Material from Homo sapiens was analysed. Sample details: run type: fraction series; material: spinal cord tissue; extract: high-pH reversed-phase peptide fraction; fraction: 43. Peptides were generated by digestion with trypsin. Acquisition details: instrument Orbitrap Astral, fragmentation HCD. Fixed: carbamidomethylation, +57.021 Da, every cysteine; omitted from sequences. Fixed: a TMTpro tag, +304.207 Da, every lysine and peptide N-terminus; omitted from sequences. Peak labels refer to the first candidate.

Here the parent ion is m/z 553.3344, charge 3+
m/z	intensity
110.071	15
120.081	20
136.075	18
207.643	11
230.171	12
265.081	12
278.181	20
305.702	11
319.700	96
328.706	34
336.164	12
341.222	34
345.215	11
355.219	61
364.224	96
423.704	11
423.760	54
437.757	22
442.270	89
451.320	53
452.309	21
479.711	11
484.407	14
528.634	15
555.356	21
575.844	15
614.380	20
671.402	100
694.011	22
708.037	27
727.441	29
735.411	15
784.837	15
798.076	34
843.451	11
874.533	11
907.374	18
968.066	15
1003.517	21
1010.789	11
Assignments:
| m/z | ion |
|---|---|
| 451.320 | y1 |
| 614.380 | y2 |
| 671.402 | y3 |
| 442.270 | b1 |
| 555.356 | b2 |
| 278.181 | b2^2 |
| 328.706 | b3^2 |
| 727.441 | b4 |
| 364.224 | b4^2 |
| 437.757 | b5^2 |
| 319.700 | b3-18^2 |
| 355.219 | b4-18^2 |
| 110.071 | imm. H |
| 120.081 | imm. F |
| 136.075 | imm. Y |
Best hit: HLTAFLGYK
Estimated confidence: high, 99%
Competing matches: n/a
Theoretical neutral mass: 1656.9849 Da
Explained intensity: 61%
Cleavages seen: 8 of 8
Termini: one end was not made by the enzyme
Order not fixed by the main ion series: none